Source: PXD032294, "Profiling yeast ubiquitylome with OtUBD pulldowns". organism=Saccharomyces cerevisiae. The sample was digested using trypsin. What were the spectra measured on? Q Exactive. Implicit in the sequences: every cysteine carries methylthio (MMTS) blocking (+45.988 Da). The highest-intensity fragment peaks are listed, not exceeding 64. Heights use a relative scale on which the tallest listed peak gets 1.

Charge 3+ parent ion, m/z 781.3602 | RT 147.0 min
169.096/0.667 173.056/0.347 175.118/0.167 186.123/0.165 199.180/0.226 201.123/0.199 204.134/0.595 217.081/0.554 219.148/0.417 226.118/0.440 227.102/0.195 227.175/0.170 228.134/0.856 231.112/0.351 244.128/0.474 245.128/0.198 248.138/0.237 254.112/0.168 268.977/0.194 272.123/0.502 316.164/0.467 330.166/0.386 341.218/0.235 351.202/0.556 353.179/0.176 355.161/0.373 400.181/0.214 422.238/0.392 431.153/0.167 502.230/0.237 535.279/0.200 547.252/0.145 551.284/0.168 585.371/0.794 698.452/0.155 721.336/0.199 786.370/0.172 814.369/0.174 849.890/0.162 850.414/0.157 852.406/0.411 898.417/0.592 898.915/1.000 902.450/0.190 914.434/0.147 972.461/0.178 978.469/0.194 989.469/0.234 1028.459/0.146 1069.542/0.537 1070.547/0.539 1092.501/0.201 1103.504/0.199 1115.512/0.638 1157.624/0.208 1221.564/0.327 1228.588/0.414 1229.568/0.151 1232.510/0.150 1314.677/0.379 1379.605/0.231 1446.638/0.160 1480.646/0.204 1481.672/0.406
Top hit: N(deam)GVQFPAFTFENHAETEAFGK (confidence 95%)
Mass error: -2.7 ppm; Share of listed intensity explained: 39%; Backbone bonds with an ion: 15 of 20; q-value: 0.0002; From protein: Mannan polymerase I complex VAN1 subunit (VAN1, P23642)
Identified fragments:
169.096/0.667(?) 173.056/0.347(b(2)) 175.118/0.167(?) 186.123/0.165(y(2)-H2O) 199.180/0.226(?) 201.123/0.199(?) 204.134/0.595(y(2)) 217.081/0.554(?) 219.148/0.417(?) 226.118/0.440(?) 227.102/0.195(?) 227.175/0.170(?) 228.134/0.856(?) 231.112/0.351(?) 244.128/0.474(a(3)) 245.128/0.198(?) 248.138/0.237(?) 254.112/0.168(b(3)-H2O) 268.977/0.194(?) 272.123/0.502(b(3)) 316.164/0.467(internal FPA) 330.166/0.386(?) 341.218/0.235(?) 351.202/0.556(y(3)) 353.179/0.176(?) 355.161/0.373(?) 400.181/0.214(b(4)) 422.238/0.392(y(4)) 431.153/0.167(?) 502.230/0.237(?) 535.279/0.200(?) 547.252/0.145(b(5)) 551.284/0.168(y(5)) 585.371/0.794(?) 698.452/0.155(?) 721.336/0.199(?) 786.370/0.172(?) 814.369/0.174(y(14)++) 849.890/0.162(y(15)++) 850.414/0.157(?) 852.406/0.411(y(8)) 898.417/0.592(y(16)++) 898.915/1.000(y(16)++ 13C) 902.450/0.190(?) 914.434/0.147(?) 972.461/0.178(?) 978.469/0.194(?) 989.469/0.234(y(9)) 1028.459/0.146(?) 1069.542/0.537(?) 1070.547/0.539(?) 1092.501/0.201(b(10)-H2O) 1103.504/0.199(y(10)) 1115.512/0.638(?) 1157.624/0.208(?) 1221.564/0.327(b(11)-H2O) 1228.588/0.414(?) 1229.568/0.151(?) 1232.510/0.150(?) 1314.677/0.379(?) 1379.605/0.231(y(12)) 1446.638/0.160(?) 1480.646/0.204(y(13)) 1481.672/0.406(?)